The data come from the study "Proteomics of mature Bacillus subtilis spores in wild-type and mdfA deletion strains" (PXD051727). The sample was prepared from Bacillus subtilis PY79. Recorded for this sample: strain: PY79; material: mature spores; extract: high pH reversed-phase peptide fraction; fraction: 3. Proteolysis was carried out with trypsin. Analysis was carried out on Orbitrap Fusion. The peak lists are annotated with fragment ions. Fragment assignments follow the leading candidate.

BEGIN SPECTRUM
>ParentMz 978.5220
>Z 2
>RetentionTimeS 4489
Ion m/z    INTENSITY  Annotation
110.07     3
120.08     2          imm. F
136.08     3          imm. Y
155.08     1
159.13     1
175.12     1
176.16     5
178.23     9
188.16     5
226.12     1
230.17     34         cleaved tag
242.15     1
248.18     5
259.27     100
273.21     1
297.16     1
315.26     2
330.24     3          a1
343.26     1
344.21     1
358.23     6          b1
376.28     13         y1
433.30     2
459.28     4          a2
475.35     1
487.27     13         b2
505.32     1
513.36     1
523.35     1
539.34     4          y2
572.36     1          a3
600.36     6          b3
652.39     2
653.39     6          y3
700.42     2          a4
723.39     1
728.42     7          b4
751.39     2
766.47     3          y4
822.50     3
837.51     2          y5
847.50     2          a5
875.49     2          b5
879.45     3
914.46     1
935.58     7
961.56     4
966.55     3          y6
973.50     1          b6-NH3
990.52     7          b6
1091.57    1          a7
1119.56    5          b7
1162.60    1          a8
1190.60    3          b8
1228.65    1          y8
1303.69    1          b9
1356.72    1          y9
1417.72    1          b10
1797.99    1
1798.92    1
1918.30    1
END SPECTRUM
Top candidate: (tmt)-QELQFDEAINYK(tmt) (highly likely)
Formula: C83[13C]8H140N18[15N]2O27; Error: -5.7 ppm; Protein match: Putative NADP-dependent oxidoreductase YfmJ (yfmJ, O34812); Organism: Bacillus subtilis